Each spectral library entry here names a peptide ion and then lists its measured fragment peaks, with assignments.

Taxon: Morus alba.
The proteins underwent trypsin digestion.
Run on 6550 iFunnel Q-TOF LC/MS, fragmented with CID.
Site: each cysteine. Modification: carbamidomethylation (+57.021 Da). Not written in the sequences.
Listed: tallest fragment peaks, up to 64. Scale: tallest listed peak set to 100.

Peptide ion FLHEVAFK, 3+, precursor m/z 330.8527
Mz=72.079 | intensity=54 | id=immonium V
Mz=86.095 | intensity=9 | id=immonium L/I
Mz=102.088 | intensity=5
Mz=103.052 | intensity=6
Mz=110.070 | intensity=7 | id=immonium H
Mz=115.038 | intensity=14
Mz=120.080 | intensity=100 | id=immonium F
Mz=121.081 | intensity=7
Mz=127.088 | intensity=12
Mz=129.101 | intensity=4
Mz=130.051 | intensity=9
Mz=131.044 | intensity=14
Mz=142.936 | intensity=7
Mz=144.061 | intensity=7
Mz=147.113 | intensity=20 | id=y1
Mz=166.084 | intensity=3
Mz=171.111 | intensity=10 | id=int(VA)
Mz=176.070 | intensity=4
Mz=177.005 | intensity=8
Mz=183.113 | intensity=16 | id=y3 2+
Mz=191.115 | intensity=12
Mz=199.617 | intensity=4
Mz=200.136 | intensity=9
Mz=213.006 | intensity=4
Mz=233.159 | intensity=9
Mz=234.142 | intensity=9
Mz=234.166 | intensity=11
Mz=243.931 | intensity=7
Mz=251.117 | intensity=13
Mz=251.149 | intensity=12 | id=int(LH)
Mz=254.149 | intensity=19
Mz=267.102 | intensity=4
Mz=270.886 | intensity=9
Mz=270.914 | intensity=11
Mz=276.502 | intensity=4
Mz=277.156 | intensity=7 | id=y2-NH3
Mz=288.210 | intensity=6
Mz=289.986 | intensity=13
Mz=294.182 | intensity=10 | id=y2
Mz=299.673 | intensity=31
Mz=300.171 | intensity=5
Mz=312.887 | intensity=6
Mz=313.666 | intensity=4 | id=b5 2+
Mz=318.810 | intensity=7
Mz=322.168 | intensity=5
Mz=335.181 | intensity=6
Mz=356.257 | intensity=9
Mz=365.208 | intensity=7
Mz=365.698 | intensity=33 | id=y6 2+
Mz=366.192 | intensity=11
Mz=366.220 | intensity=4
Mz=402.245 | intensity=6
Mz=408.718 | intensity=5
Mz=422.237 | intensity=95 | id=y7 2+
Mz=429.210 | intensity=6
Mz=436.572 | intensity=4
Mz=447.218 | intensity=18
Mz=464.289 | intensity=6 | id=y4
Mz=473.295 | intensity=7
Mz=527.262 | intensity=11 | id=b4
Mz=542.221 | intensity=8
Mz=584.270 | intensity=6
Mz=629.300 | intensity=7
Mz=1531.482 | intensity=4
Assignment confidence: 99%

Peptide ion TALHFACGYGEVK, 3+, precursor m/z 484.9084
Mz=60.042 | intensity=5
Mz=72.079 | intensity=6 | id=immonium V
Mz=74.060 | intensity=24 | id=y1 2+
Mz=84.081 | intensity=20 | id=immonium K-NH3
Mz=86.095 | intensity=100 | id=immonium L/I
Mz=88.038 | intensity=7
Mz=110.070 | intensity=6 | id=immonium H
Mz=136.073 | intensity=15 | id=immonium Y
Mz=145.097 | intensity=43 | id=a2
Mz=147.112 | intensity=6 | id=y1
Mz=155.115 | intensity=6
Mz=173.091 | intensity=20 | id=b2
Mz=187.069 | intensity=8 | id=int(GE)
Mz=187.084 | intensity=5
Mz=221.085 | intensity=5
Mz=223.154 | intensity=6 | id=int(LH-CO)
Mz=234.121 | intensity=6
Mz=239.113 | intensity=6
Mz=246.178 | intensity=12 | id=y2
Mz=251.147 | intensity=5 | id=int(LH)
Mz=258.654 | intensity=5
Mz=270.145 | intensity=5
Mz=274.188 | intensity=6
Mz=275.145 | intensity=6
Mz=279.095 | intensity=6
Mz=302.177 | intensity=13
Mz=307.678 | intensity=5
Mz=326.668 | intensity=5 | id=y6 2+
Mz=329.694 | intensity=14
Mz=346.682 | intensity=9
Mz=351.641 | intensity=6
Mz=358.717 | intensity=12
Mz=368.661 | intensity=5
Mz=383.684 | intensity=7
Mz=387.190 | intensity=9
Mz=387.681 | intensity=6
Mz=403.228 | intensity=9
Mz=419.915 | intensity=5
Mz=432.242 | intensity=17 | id=y4
Mz=441.216 | intensity=5
Mz=446.198 | intensity=6
Mz=446.708 | intensity=10
Mz=461.153 | intensity=7
Mz=473.224 | intensity=5
Mz=473.552 | intensity=5
Mz=476.762 | intensity=5
Mz=497.234 | intensity=10
Mz=498.255 | intensity=6
Mz=512.218 | intensity=5
Mz=516.309 | intensity=5
Mz=584.756 | intensity=5
Mz=595.308 | intensity=8 | id=y5
Mz=603.349 | intensity=19
Mz=640.801 | intensity=13 | id=y11 2+
Mz=641.317 | intensity=10
Mz=652.326 | intensity=9 | id=y6
Mz=653.338 | intensity=7
Mz=676.341 | intensity=19
Mz=676.831 | intensity=9
Mz=678.406 | intensity=5
Mz=716.417 | intensity=7
Mz=736.323 | intensity=20
Mz=849.395 | intensity=5
Mz=883.374 | intensity=8
Assignment confidence: 90%

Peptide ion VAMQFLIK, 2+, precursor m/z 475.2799
Mz=56.049 | intensity=9
Mz=57.055 | intensity=5
Mz=72.081 | intensity=100 | id=immonium V
Mz=86.096 | intensity=11 | id=immonium L/I
Mz=100.041 | intensity=9
Mz=104.053 | intensity=16 | id=immonium M
Mz=130.086 | intensity=10 | id=y1-NH3
Mz=143.117 | intensity=44 | id=a2
Mz=147.112 | intensity=19 | id=y1
Mz=159.112 | intensity=6
Mz=171.112 | intensity=58 | id=b2
Mz=191.874 | intensity=10
Mz=200.145 | intensity=5
Mz=201.088 | intensity=6
Mz=203.086 | intensity=16 | id=int(AM)
Mz=226.075 | intensity=5
Mz=233.157 | intensity=10
Mz=257.138 | intensity=6
Mz=260.102 | intensity=11
Mz=260.193 | intensity=14 | id=y2
Mz=302.150 | intensity=10 | id=b3
Mz=329.153 | intensity=5
Mz=331.144 | intensity=10 | id=int(AMQ)
Mz=332.139 | intensity=5
Mz=352.633 | intensity=5
Mz=369.224 | intensity=5
Mz=370.566 | intensity=12
Mz=381.710 | intensity=11 | id=y6-NH3 2+
Mz=390.228 | intensity=37 | id=y6 2+
Mz=407.749 | intensity=5
Mz=414.830 | intensity=7
Mz=415.820 | intensity=6
Mz=418.133 | intensity=6
Mz=425.750 | intensity=8 | id=y7 2+
Mz=426.241 | intensity=15
Mz=430.795 | intensity=8
Mz=436.887 | intensity=8
Mz=439.593 | intensity=11
Mz=447.256 | intensity=16
Mz=448.462 | intensity=12
Mz=449.561 | intensity=7
Mz=457.100 | intensity=6
Mz=458.187 | intensity=11
Mz=466.267 | intensity=5 | id=prec-H2O 2+
Mz=466.712 | intensity=13
Mz=469.436 | intensity=7
Mz=490.168 | intensity=8
Mz=492.257 | intensity=11
Mz=520.258 | intensity=5 | id=int(MQFL)
Mz=520.342 | intensity=6 | id=y4
Mz=542.187 | intensity=10
Mz=562.292 | intensity=5
Mz=572.217 | intensity=5
Mz=574.718 | intensity=13
Mz=586.764 | intensity=5
Mz=621.324 | intensity=5
Mz=628.823 | intensity=6
Mz=632.365 | intensity=8
Mz=646.373 | intensity=7
Mz=648.405 | intensity=17 | id=y5
Mz=690.351 | intensity=9 | id=b6
Mz=779.446 | intensity=67 | id=y6
Mz=850.429 | intensity=5
Mz=850.485 | intensity=27 | id=y7
Assignment confidence: 99%

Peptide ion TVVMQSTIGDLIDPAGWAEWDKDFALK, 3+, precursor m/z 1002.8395
Mz=56.049 | intensity=9
Mz=72.079 | intensity=20 | id=immonium V
Mz=84.082 | intensity=10
Mz=101.069 | intensity=11
Mz=104.055 | intensity=10 | id=immonium M
Mz=129.103 | intensity=7 | id=y1-H2O
Mz=130.085 | intensity=8 | id=y1-NH3
Mz=147.111 | intensity=18 | id=y1
Mz=155.115 | intensity=10
Mz=173.128 | intensity=46 | id=a2
Mz=198.090 | intensity=7
Mz=201.123 | intensity=100 | id=b2
Mz=203.119 | intensity=9
Mz=216.092 | intensity=7
Mz=231.117 | intensity=19 | id=int(VM)
Mz=260.105 | intensity=31 | id=int(MQ)
Mz=260.200 | intensity=10 | id=y2
Mz=270.143 | intensity=8
Mz=286.141 | intensity=9 | id=int(IGD)
Mz=300.191 | intensity=52 | id=b3
Mz=359.175 | intensity=18 | id=int(VMQ)
Mz=404.239 | intensity=7
Mz=413.217 | intensity=9 | id=b4-H2O
Mz=427.227 | intensity=12
Mz=431.225 | intensity=25 | id=b4
Mz=478.303 | intensity=7 | id=y4
Mz=559.287 | intensity=19 | id=b5
Mz=581.292 | intensity=7
Mz=601.350 | intensity=7
Mz=634.209 | intensity=7
Mz=642.322 | intensity=8
Mz=711.349 | intensity=12
Mz=729.366 | intensity=7 | id=b7-H2O
Mz=817.401 | intensity=41 | id=y14 2+
Mz=824.433 | intensity=20
Mz=842.447 | intensity=11 | id=b8-H2O
Mz=874.928 | intensity=9 | id=y15 2+
Mz=875.415 | intensity=11
Mz=903.107 | intensity=8 | id=y24 3+
Mz=931.460 | intensity=18 | id=y16 2+
Mz=936.126 | intensity=12 | id=y25 3+
Mz=936.459 | intensity=23 | id=y25 3+ 13C
Mz=944.448 | intensity=8
Mz=988.499 | intensity=17
Mz=995.287 | intensity=9
Mz=1045.515 | intensity=11 | id=y18 2+
Mz=1045.995 | intensity=8
Mz=1046.047 | intensity=9
Mz=1074.026 | intensity=58 | id=y19 2+
Mz=1130.577 | intensity=22 | id=y20 2+
Mz=1131.059 | intensity=12
Mz=1147.541 | intensity=9
Mz=1181.088 | intensity=29 | id=y21 2+
Mz=1223.615 | intensity=8
Mz=1224.613 | intensity=39 | id=y22 2+
Mz=1280.109 | intensity=7 | id=y23-NH3 2+
Mz=1280.641 | intensity=10
Mz=1288.638 | intensity=13 | id=y23 2+
Mz=1354.157 | intensity=14 | id=y24 2+
Mz=1354.644 | intensity=30
Mz=1403.684 | intensity=8 | id=y25 2+
Mz=1404.185 | intensity=22 | id=y25 2+ 13C
Mz=1465.710 | intensity=7 | id=y12
Mz=1633.793 | intensity=16 | id=y14
Assignment confidence: 99%

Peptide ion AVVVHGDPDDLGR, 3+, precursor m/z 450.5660
Mz=70.064 | intensity=10 | id=immonium P
Mz=72.080 | intensity=36 | id=immonium V
Mz=73.085 | intensity=6
Mz=86.096 | intensity=17 | id=immonium L/I
Mz=91.051 | intensity=8
Mz=110.070 | intensity=17 | id=immonium H
Mz=111.072 | intensity=8
Mz=115.085 | intensity=5
Mz=116.017 | intensity=5
Mz=133.040 | intensity=8
Mz=136.075 | intensity=7
Mz=143.117 | intensity=100 | id=a2
Mz=147.112 | intensity=5
Mz=157.102 | intensity=10
Mz=159.110 | intensity=6
Mz=171.112 | intensity=35 | id=b2
Mz=171.149 | intensity=4
Mz=199.140 | intensity=4
Mz=203.065 | intensity=5
Mz=214.089 | intensity=7
Mz=214.123 | intensity=9
Mz=232.138 | intensity=8 | id=y2
Mz=238.132 | intensity=5
Mz=275.185 | intensity=4
Mz=282.183 | intensity=6
Mz=292.113 | intensity=5
Mz=300.671 | intensity=9
Mz=310.117 | intensity=10
Mz=314.879 | intensity=5
Mz=322.042 | intensity=6
Mz=331.178 | intensity=8
Mz=336.203 | intensity=5 | id=int(VVH)
Mz=336.666 | intensity=16 | id=y6 2+
Mz=345.225 | intensity=17 | id=y3
Mz=361.168 | intensity=6
Mz=366.005 | intensity=4
Mz=383.922 | intensity=6
Mz=385.002 | intensity=7
Mz=411.208 | intensity=4
Mz=425.275 | intensity=6
Mz=441.734 | intensity=5
Mz=442.242 | intensity=11 | id=y4-H2O
Mz=445.723 | intensity=7 | id=b9 2+
Mz=464.246 | intensity=4
Mz=470.174 | intensity=6
Mz=491.221 | intensity=16 | id=y9 2+
Mz=536.766 | intensity=5
Mz=540.763 | intensity=5 | id=y10 2+
Mz=541.255 | intensity=9
Mz=545.778 | intensity=10
Mz=546.239 | intensity=4
Mz=552.312 | intensity=10
Mz=575.272 | intensity=5 | id=y5
Mz=590.287 | intensity=69 | id=y11 2+
Mz=599.320 | intensity=14
Mz=611.781 | intensity=4
Mz=629.308 | intensity=7
Mz=639.836 | intensity=11 | id=y12 2+
Mz=640.331 | intensity=11
Mz=672.324 | intensity=14 | id=y6
Mz=678.349 | intensity=9 | id=b7
Mz=720.313 | intensity=4
Mz=787.380 | intensity=6
Mz=844.383 | intensity=12 | id=y8
Assignment confidence: 99%